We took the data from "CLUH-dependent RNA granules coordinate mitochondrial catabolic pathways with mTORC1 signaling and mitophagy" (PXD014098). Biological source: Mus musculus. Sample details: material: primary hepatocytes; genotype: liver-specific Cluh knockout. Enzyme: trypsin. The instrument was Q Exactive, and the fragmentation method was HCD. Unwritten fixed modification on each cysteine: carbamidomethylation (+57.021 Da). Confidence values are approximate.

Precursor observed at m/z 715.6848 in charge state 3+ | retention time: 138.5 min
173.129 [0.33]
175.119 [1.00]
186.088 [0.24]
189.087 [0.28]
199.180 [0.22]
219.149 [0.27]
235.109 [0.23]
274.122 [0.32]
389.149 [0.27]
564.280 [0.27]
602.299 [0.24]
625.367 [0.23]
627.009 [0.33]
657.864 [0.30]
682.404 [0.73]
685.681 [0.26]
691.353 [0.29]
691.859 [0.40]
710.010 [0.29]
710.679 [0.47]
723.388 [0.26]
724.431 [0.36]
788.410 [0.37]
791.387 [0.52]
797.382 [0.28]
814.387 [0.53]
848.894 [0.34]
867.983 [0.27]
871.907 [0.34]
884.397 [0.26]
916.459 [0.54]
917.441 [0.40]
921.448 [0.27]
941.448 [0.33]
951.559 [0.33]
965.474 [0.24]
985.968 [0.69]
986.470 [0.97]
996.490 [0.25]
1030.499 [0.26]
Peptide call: FVRDMIREVCGFAPYER - 90%
Mods: only the fixed ones
Chemical formula: C95H145N27O26S2
Calculated mass: 2144.0296 Da
Error: +1.4 ppm
Share of listed intensity explained: 39%
Cleavages seen: 5 of 16
From protein: Large ribosomal subunit protein eL36 (Rpl36, P47964)
Residues: 39-55
Organism: Mus musculus
Residues the ladder does not order: F1-R3, M5-A13, P14-Y15
Fragment annotation:
- y1, 175.12
- b16(2+) M+1, 986.47
- b16(2+), 985.97
- y13(2+), 814.39
- b13(2+), 791.39
- y14(2+), 871.91
- y15-17(2+), 941.45
- precursor-17(3+), 710.01
- a2, 219.15
- y4, 564.28
- b15(2+), 921.45
- internal-EVC, 389.15